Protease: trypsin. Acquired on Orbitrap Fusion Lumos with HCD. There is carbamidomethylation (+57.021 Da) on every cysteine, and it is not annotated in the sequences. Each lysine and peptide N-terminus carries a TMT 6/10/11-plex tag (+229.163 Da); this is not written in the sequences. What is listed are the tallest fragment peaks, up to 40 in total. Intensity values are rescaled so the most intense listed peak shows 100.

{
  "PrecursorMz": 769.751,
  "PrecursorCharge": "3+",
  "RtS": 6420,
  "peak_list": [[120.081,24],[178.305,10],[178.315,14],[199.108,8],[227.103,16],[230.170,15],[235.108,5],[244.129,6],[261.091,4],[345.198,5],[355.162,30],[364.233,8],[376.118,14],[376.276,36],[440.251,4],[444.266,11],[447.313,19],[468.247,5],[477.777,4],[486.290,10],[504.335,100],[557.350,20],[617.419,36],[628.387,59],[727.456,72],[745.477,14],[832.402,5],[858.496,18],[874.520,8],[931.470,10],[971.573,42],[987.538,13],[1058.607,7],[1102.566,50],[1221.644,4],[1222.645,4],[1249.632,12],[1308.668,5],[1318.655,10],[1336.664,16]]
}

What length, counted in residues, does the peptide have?
Its length is 17 residues.

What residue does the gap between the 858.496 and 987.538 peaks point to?
The spacing comes out at 129.042. That corresponds to glutamate (E), residue mass 129.043.

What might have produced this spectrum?
DVLAVMEDFSPEQLGAK
Probability: 99%

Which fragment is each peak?
mz,ion
120.081,F immonium
199.108,internal PE-CO
227.103,internal PE
230.170,intact tag
235.108,internal FS
261.091,internal ME
345.198,b1
355.162,internal PEQ
376.118,internal MED
376.276,y1
444.266,b2
447.313,y2
468.247,internal PEQL
477.777,y7-NH3^2+
486.290,y7^2+
504.335,y3
557.350,b3
617.419,y4
628.387,b4
727.456,b5
745.477,y5
858.496,b6
874.520,y6
971.573,y7
987.538,b7
1058.607,y8
1102.566,b8
1221.644,a9
1222.645,a9 isotope
1249.632,b9
1308.668,a10
1318.655,b10-H2O
1336.664,b10